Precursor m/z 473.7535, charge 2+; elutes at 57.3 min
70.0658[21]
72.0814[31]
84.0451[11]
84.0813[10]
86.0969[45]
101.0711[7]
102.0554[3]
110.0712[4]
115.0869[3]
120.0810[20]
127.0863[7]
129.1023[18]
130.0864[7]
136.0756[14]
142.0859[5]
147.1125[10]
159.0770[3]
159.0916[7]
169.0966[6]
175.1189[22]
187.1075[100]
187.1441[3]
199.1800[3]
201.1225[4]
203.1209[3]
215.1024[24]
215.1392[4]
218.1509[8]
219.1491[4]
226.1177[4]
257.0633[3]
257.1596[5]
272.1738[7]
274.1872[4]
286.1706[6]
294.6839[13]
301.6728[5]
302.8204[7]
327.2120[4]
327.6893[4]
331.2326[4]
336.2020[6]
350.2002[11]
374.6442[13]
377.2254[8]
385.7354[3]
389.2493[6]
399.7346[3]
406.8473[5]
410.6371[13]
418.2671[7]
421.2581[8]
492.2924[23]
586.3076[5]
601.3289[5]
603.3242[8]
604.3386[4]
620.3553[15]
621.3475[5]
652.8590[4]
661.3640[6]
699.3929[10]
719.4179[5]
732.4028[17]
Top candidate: DVAGWSLAK (99%)
Modified residues: none
Precursor mass error: +0.5 ppm
Explained intensity: 45%
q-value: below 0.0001
Precursor neutral mass: 945.492 Da
Residues the ladder does not order: D1-V2
Fragment matches: 72.0814 = imm(V); 84.0813 = imm(K-17); 86.0969 = imm(L/I); 129.1023 = y1-18; 130.0864 = y1-17; 147.1125 = y1; 159.0916 = imm(W); 187.1075 = a2; 201.1225 = y2-17; 215.1024 = b2; 218.1509 = y2; 331.2326 = y3; 418.2671 = y4; 604.3386 = y5; 661.3640 = y6; 732.4028 = y7
Apparently also in the isolation window: LGRFPQVQAFVR (3+, m/z 473.27): 175.1189 = y1; 274.1872 = y2; 327.2120 = b3; 421.2581 = y3; 492.2924 = y4; 699.3929 = b6; 719.4179 = y6

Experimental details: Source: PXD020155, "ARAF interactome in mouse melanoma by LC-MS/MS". Sample origin: Mus musculus. Experimental condition: strain: NRAS-mutated mouse melanoma cells; material: cultured melanoma cells; medium: HAM F-12 with 10% fetal bovine serum; extract: anti-ARAF immunoprecipitation, on-bead tryptic digest. Proteins were cut into peptides with trypsin. Setup: Q Exactive HF-X, HCD.